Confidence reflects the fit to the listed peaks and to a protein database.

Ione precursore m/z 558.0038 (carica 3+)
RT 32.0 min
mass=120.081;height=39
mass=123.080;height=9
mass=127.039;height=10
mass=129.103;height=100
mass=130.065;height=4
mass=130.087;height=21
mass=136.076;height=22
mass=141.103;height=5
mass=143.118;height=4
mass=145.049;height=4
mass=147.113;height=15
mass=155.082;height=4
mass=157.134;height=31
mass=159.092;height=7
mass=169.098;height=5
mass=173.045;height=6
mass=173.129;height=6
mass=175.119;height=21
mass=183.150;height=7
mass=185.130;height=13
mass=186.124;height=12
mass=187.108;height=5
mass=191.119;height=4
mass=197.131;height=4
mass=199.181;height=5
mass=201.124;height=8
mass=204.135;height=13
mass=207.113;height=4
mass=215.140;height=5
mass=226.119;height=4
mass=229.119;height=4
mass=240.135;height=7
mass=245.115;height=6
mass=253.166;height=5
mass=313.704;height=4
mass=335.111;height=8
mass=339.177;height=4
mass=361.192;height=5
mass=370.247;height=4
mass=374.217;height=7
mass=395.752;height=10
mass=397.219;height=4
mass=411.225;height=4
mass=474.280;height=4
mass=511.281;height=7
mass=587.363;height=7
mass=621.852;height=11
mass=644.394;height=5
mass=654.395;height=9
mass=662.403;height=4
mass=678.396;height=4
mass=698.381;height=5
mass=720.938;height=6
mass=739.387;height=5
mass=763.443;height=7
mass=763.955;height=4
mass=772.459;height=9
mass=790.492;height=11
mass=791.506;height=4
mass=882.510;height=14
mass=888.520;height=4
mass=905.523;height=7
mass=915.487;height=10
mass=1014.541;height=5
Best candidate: ALLREALDGFRLLGK [confident, 99%]
Modified residues: none; Molecular formula: C76H130N22O20; Bond coverage: 8 of 14; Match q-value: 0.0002; Species: Nitrospira moscoviensis; Neutral mass: 1670.990 Da
Explained peaks:
129.103: y1-H2O
120.081: immonium F
157.134: a2
130.087: y1-NH3
147.113: y1
882.510: b8
185.130: b2
204.135: y2
186.124: y2-H2O
790.492: y7
621.852: b11++
395.752: y7++
654.395: b6
905.523: y8
763.443: b14++
187.108: y2-NH3
678.396: b12++
474.280: int(GFRL)

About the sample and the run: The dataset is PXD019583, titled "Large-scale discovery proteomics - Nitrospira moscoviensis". The material is from Nitrospira moscoviensis. The sample: strain: M-1; genome: NZ_CP011801.1; material: cells; medium: NOB mineral salts medium with nitrite; setting: membrane bioreactor, steady state; extract: membrane protein fraction (DDM solubilised). The proteins had been digested by trypsin. The instrument was Q Exactive.